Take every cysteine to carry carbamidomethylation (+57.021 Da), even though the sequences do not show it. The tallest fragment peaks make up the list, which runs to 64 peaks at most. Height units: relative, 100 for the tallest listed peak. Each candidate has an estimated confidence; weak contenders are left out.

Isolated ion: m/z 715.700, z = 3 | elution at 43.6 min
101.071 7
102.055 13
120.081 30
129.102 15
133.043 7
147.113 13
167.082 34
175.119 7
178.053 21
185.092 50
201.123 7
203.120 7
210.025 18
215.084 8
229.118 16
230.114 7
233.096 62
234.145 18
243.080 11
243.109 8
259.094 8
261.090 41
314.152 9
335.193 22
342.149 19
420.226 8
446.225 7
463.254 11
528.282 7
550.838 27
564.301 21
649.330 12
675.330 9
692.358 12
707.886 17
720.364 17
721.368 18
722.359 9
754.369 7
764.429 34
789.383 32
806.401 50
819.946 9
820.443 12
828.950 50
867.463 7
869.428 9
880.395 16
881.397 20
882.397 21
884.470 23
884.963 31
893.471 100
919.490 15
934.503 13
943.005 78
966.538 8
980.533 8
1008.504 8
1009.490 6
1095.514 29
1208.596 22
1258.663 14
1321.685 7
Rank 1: EMVEELRPEIINQTQTSK
P(correct): 99%
Mods: none
Elemental formula: C90H153N25O33S
Calculated monoisotopic mass: 2144.0783 Da
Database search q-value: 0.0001
Ions assigned:
101.071 7 immonium Q
102.055 13 a1+
120.081 30 ?
129.102 15 y1-H2O+
133.043 7 ?
147.113 13 y1+
167.082 34 ?
175.119 7 ?
178.053 21 ?
185.092 50 ?
201.123 7 int. VE-CO
203.120 7 ?
210.025 18 ?
215.084 8 ?
229.118 16 int. VE
230.114 7 int. QT
233.096 62 a2+
234.145 18 y2+
243.080 11 b2-H2O+
243.109 8 int. NQ
259.094 8 int. EE
261.090 41 b2+
314.152 9 ?
335.193 22 y3+
342.149 19 b3-H2O+
420.226 8 ?
446.225 7 y4-NH3+
463.254 11 y4+
528.282 7 int. EELR
550.838 27 ?
564.301 21 y5+
649.330 12 ?
675.330 9 y6-NH3+
692.358 12 y6+
707.886 17 y12++
720.364 17 ?
721.368 18 ?
722.359 9 ?
754.369 7 ?
764.429 34 y13++
789.383 32 ?
806.401 50 y7+
819.946 9 y14-H2O++
820.443 12 y14-NH3++
828.950 50 y14++
867.463 7 ?
869.428 9 ?
880.395 16 ?
881.397 20 ?
882.397 21 ?
884.470 23 y15-H2O++
884.963 31 y15-NH3++
893.471 100 y15++
919.490 15 y8+
934.503 13 ?
943.005 78 y16++
966.538 8 ?
980.533 8 ?
1008.504 8 ?
1009.490 6 ?
1095.514 29 b9-H2O+
1208.596 22 b10-H2O+
1258.663 14 y11+
1321.685 7 b11-H2O+

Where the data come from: Peptides were produced with trypsin as the protease. Mass spectrometer: Q Exactive. Fragmentation method: HCD.